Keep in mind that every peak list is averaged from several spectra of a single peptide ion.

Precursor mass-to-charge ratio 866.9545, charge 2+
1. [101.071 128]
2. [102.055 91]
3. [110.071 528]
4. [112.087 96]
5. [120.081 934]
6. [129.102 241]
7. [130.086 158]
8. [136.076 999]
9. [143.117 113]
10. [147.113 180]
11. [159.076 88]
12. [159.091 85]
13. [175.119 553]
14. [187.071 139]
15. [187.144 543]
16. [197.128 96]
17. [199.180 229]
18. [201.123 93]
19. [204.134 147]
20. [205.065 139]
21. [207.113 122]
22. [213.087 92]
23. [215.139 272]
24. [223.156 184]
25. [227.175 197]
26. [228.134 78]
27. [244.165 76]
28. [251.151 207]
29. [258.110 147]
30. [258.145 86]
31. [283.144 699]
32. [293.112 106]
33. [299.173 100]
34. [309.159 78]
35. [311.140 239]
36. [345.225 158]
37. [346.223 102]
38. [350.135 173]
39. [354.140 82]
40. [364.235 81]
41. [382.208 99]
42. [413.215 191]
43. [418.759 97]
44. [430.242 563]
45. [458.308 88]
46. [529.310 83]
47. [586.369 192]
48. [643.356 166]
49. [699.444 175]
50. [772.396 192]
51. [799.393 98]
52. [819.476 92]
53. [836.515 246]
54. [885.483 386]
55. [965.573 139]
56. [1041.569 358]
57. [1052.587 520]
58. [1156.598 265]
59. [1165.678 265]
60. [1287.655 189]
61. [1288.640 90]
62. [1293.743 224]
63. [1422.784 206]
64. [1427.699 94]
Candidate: FYEGAISEHLQIGIR
Conf.: 99%
Chemical formula: C79H121N21O23 | Intensity explained: 58% | Cleavages seen: 11 of 14 | Protein: AMP nucleosidase (amn, P0AE12)
Peak annotations: 101.071: Imm-Q | 102.055: Imm-E | 110.071: Imm-H | 112.087: Imm-R-NH3 | 120.081: Imm-F | 136.076: Imm-Y | 159.076: int EG-CO | 175.119: y1 | 187.071: int EG | 201.123: int IS | 223.156: int HL-CO | 251.151: int HL | 258.110: int EGA | 283.144: a2 | 293.112: int YE | 299.173: int QIG | 311.140: b2 | 345.225: y3 | 350.135: int YEG | 354.140: int SEH | 418.759: y7 2+ | 458.308: y4 | 586.369: y5 | 699.444: y6 | 819.476: y7-NH3 | 836.515: y7 | 965.573: y8 | 1052.587: y9 | 1165.678: y10 | 1293.743: y12 | 1422.784: y13 | 1427.699: b13-H2O

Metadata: The material is from Escherichia coli. Precursors were fragmented using HCD.